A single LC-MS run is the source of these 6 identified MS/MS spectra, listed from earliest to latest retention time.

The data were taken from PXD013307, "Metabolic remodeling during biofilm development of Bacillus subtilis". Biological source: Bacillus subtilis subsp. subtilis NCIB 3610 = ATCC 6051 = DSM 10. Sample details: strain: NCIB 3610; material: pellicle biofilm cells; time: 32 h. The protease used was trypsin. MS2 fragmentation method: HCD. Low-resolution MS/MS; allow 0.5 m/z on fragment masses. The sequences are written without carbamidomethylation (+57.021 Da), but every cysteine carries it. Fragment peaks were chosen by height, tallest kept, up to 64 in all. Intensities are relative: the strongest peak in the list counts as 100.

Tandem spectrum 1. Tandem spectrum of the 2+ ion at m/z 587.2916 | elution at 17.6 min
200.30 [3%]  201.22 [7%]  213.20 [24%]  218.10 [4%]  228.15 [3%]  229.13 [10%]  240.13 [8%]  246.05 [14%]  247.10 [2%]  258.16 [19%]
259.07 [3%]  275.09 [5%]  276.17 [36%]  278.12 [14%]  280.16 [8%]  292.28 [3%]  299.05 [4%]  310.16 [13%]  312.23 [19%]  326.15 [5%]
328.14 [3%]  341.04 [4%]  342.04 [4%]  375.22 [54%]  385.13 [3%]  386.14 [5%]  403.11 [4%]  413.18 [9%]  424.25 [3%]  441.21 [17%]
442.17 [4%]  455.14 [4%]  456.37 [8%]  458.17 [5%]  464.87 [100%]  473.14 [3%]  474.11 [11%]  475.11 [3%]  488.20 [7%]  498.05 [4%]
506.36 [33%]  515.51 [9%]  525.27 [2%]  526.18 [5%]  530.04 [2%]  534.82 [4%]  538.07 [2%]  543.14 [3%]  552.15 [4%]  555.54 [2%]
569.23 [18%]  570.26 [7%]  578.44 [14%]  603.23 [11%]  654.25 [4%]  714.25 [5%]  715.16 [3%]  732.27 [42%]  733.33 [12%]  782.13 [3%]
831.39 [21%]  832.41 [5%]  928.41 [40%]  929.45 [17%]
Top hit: SGTPVEEAQQK 99%
Theoretical neutral mass: 1172.5673 Da; Mass error: +1.1 ppm; Cleavages seen: 8 of 10; Order not shown by the fragments: S1-G2, Q10-K11
Peak labels: 275.09 [y2] | 403.11 [y3] | 474.11 [y4] | 603.23 [y5] | 732.27 [y6] | 831.39 [y7] | 928.41 [y8] | 464.87 [y8²⁺] | 515.51 [y9²⁺] | 246.05 [b3] | 442.17 [b5] | 258.16 [y2-NH3] | 385.13 [y3-H2O] | 386.14 [y3-NH3] | 714.25 [y6-H2O] | 506.36 [y9-H2O²⁺] | 228.15 [b3-H2O] | 424.25 [b5-H2O] | 218.10 [a3] | 578.44 [precursor-H2O²⁺] | 475.11 [y4+i] | 715.16 [y6-H2O+i] | 733.33 [y6+i] | 832.41 [y7+i] | 929.45 [y8+i]

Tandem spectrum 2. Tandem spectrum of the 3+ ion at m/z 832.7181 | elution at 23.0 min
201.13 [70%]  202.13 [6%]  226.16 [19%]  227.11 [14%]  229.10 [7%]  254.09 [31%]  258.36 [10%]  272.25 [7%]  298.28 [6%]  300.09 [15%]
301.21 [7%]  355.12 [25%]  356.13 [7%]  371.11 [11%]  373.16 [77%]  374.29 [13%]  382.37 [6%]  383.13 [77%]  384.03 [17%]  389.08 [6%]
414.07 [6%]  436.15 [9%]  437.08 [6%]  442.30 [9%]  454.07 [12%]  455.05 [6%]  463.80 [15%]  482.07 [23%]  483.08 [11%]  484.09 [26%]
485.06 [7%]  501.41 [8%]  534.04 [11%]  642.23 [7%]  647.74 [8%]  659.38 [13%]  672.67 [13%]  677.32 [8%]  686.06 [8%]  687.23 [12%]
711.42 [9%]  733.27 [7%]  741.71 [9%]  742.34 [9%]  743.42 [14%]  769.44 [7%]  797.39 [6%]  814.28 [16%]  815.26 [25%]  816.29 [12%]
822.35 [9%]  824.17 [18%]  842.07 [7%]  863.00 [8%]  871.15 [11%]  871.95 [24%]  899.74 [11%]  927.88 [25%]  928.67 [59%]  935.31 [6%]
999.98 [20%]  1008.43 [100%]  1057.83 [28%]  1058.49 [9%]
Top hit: [Gln->pyro-Glu]-QAAEVCGGGGGGRPDMAQAGGKQPEK 90%
Theoretical neutral mass: 2495.1282 Da; Mass error: +1.7 ppm; Cleavages seen: 10 of 25; Order not shown by the fragments: Q1-A3, G9-M16, A17-Q18, G20-Q23, P24-K26
Peak labels: 373.16 [y3] | 743.42 [y7] | 871.15 [y18²⁺] | 899.74 [y19²⁺] | 927.88 [y20²⁺] | 1008.43 [y21²⁺] | 1057.83 [y22²⁺] | 254.09 [b3] | 383.13 [b4] | 482.07 [b5] | 642.23 [b6] | 742.34 [b16²⁺] | 842.07 [b18²⁺] | 797.39 [y8-NH3] | 733.27 [b16-H2O²⁺] | 226.16 [a3] | 355.12 [y3-H2O or a4] | 814.28 [y8 or y16²⁺] | 374.29 [y3+i] | 384.03 [b4+i]

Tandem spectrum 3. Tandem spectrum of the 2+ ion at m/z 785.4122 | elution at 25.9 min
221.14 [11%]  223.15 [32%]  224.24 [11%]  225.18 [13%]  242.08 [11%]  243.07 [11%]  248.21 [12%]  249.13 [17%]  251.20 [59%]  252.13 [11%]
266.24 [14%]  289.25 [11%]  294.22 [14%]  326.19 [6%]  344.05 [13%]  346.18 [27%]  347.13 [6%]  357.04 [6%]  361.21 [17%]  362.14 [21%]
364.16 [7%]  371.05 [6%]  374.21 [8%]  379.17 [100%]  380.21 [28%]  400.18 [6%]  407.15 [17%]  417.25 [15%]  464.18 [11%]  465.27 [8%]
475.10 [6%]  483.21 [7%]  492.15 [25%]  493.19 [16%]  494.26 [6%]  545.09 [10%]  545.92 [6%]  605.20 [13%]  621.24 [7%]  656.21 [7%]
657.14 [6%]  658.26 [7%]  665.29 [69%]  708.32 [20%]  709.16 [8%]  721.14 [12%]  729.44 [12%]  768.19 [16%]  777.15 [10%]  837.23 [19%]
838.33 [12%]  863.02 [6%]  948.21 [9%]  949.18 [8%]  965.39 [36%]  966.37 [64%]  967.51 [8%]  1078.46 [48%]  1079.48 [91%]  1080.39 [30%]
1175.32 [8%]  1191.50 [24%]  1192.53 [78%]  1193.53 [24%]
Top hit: IQHLIQEYQQGGR 99%
Theoretical neutral mass: 1568.8059 Da; Mass error: +2.5 ppm; Cleavages seen: 9 of 12; Order not shown by the fragments: I1-Q2, G11-R13
Peak labels: 289.25 [y3] | 417.25 [y4] | 545.09 [y5] | 708.32 [y6] | 837.23 [y7] | 965.39 [y8] | 483.21 [y8²⁺] | 1078.46 [y9] | 1191.50 [y10] | 665.29 [y11²⁺] | 242.08 [b2] | 379.17 [b3] | 492.15 [b4] | 605.20 [b5] | 400.18 [y4-NH3] | 225.18 [b2-NH3] | 361.21 [b3-H2O] | 362.14 [b3-NH3] | 475.10 [b4-NH3] | 464.18 [a4] | 380.21 [b3+i] | 709.16 [y6+i] | 838.33 [y7+i]

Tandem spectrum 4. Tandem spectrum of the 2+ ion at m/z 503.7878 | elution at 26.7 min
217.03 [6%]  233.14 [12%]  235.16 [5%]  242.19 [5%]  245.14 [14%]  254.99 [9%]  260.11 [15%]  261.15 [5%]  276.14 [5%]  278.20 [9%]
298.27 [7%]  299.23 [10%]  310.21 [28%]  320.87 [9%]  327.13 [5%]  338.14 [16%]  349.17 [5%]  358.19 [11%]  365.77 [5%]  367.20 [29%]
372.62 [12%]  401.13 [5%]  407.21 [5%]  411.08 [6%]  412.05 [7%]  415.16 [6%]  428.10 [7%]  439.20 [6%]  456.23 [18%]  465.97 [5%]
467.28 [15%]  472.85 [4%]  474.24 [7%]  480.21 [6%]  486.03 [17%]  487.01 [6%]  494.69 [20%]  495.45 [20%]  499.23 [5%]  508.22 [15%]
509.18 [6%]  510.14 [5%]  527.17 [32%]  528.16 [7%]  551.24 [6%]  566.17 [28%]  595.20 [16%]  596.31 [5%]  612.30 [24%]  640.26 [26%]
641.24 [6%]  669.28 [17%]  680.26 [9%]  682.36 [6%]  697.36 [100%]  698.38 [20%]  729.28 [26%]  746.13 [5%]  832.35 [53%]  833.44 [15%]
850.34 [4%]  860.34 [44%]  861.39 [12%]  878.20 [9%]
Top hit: RGLEALGYK 99%
Theoretical neutral mass: 1005.5607 Da; Mass error: +0.3 ppm; Cleavages seen: 7 of 8; Order not shown by the fragments: G2-L3
Peak labels: 367.20 [y3] | 480.21 [y4] | 551.24 [y5] | 276.14 [y5²⁺] | 680.26 [y6] | 850.34 [y8] | 327.13 [b3] | 456.23 [b4] | 527.17 [b5] | 640.26 [b6] | 320.87 [b6²⁺] | 697.36 [b7] | 860.34 [b8] | 439.20 [b4-NH3] | 299.23 [a3] | 499.23 [a5] | 310.21 [y2 or b3-NH3] | 494.69 [precursor-H2O²⁺] | 528.16 [b5+i] | 641.24 [b6+i] | 698.38 [b7+i] | 861.39 [b8+i]

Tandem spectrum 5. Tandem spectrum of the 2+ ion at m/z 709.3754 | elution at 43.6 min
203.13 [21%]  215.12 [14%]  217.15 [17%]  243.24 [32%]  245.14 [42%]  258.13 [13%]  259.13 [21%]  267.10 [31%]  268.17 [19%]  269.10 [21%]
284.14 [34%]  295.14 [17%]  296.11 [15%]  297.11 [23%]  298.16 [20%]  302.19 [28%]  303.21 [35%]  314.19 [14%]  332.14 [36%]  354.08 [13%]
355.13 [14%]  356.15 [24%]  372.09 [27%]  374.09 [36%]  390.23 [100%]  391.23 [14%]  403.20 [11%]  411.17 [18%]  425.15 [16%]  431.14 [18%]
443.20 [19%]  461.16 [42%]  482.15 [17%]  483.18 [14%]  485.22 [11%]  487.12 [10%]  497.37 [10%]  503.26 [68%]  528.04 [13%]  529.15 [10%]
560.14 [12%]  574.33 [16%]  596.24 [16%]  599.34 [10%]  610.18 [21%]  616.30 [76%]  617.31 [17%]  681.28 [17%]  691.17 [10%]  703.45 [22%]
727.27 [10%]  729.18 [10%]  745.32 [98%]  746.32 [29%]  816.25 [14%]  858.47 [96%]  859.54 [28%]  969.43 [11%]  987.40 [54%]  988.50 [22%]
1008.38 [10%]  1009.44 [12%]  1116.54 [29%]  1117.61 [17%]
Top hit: VSDEELEIISGVK 99%
Theoretical neutral mass: 1416.7348 Da; Mass error: +1.0 ppm; Cleavages seen: 8 of 12; Order not shown by the fragments: V1-D3, G11-K13
Peak labels: 303.21 [y3] | 390.23 [y4] | 503.26 [y5] | 616.30 [y6] | 745.32 [y7] | 858.47 [y8] | 987.40 [y9] | 1116.54 [y10] | 302.19 [b3] | 431.14 [b4] | 560.14 [b5] | 372.09 [y4-H2O] | 599.34 [y6-NH3] | 284.14 [b3-H2O] | 403.20 [a4] | 485.22 [y5-H2O or y9-H2O²⁺] | 391.23 [y4+i] | 617.31 [y6+i] | 746.32 [y7+i] | 859.54 [y8+i] | 988.50 [y9+i] | 1117.61 [y10+i]

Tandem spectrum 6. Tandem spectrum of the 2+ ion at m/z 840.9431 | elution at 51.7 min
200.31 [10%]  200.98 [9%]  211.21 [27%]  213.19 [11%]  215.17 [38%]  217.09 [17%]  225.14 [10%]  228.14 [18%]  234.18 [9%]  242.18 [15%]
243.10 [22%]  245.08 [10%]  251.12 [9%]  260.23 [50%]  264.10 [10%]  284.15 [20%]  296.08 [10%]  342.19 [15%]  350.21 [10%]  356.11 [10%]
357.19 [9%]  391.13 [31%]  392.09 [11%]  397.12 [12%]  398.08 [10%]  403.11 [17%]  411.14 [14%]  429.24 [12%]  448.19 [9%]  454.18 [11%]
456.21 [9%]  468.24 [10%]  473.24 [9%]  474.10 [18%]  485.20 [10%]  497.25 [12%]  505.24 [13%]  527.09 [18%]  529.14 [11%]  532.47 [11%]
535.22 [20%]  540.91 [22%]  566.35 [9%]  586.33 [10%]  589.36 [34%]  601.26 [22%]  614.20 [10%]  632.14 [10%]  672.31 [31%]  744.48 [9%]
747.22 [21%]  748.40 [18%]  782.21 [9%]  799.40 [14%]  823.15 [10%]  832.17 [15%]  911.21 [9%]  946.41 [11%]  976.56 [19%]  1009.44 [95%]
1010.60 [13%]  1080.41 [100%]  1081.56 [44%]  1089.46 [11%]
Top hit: NITRFDFDAPLMLK 99%
Theoretical neutral mass: 1679.8705 Da; Mass error: +0.7 ppm; Cleavages seen: 9 of 13; Order not shown by the fragments: N1-I2, T3-R4, F7-D8, L13-K14
Peak labels: 260.23 [y2] | 391.13 [y3] | 601.26 [y5] | 672.31 [y6] | 228.14 [b2] | 485.20 [b4] | 632.14 [b5] | 747.22 [b6] | 1009.44 [b8] | 1080.41 [b9] | 589.36 [b10²⁺] | 243.10 [y2-NH3] | 614.20 [b5-H2O] | 392.09 [y3+i] | 1010.60 [b8+i] | 1081.56 [b9+i]